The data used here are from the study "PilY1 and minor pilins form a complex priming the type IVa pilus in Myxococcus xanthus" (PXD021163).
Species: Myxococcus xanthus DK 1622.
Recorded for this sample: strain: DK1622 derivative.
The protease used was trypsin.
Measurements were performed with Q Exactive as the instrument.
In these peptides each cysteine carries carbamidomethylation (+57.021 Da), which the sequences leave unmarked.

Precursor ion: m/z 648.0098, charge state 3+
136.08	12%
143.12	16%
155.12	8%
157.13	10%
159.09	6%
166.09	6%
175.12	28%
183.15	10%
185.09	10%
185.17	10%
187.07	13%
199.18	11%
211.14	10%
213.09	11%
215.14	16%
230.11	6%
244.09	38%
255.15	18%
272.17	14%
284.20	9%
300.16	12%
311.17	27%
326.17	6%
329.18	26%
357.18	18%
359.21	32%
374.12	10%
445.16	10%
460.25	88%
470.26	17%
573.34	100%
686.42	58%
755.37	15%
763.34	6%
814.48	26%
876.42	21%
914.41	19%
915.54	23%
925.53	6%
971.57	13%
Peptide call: ADGLLADEELTQLLTSPR
Confidence: high
Elemental formula: C83H140N22O31 | Calculated monoisotopic mass: 1941.0055 Da | Mass error: +1.1 ppm | Explained intensity: 71% | Bond coverage: 12 of 17 | Protein match: HAD superfamily (Subfamily IG) hydrolase, 5'-nucleotidase (MXAN_3709, Q1D628) | Organism: Myxococcus xanthus
Marked peaks:
* 175.12 = y1
* 185.09 = internal SP
* 187.07 = b2
* 215.14 = internal LT
* 230.11 = internal TQ
* 244.09 = b3
* 255.15 = y2-NH3
* 272.17 = y2
* 284.20 = internal GLL
* 300.16 = internal LAD
* 329.18 = a4
* 357.18 = b4
* 359.21 = y3
* 374.12 = internal DEE
* 445.16 = internal ADEE
* 460.25 = y4
* 470.26 = b5
* 573.34 = y5
* 686.42 = y6
* 814.48 = y7
* 914.41 = b9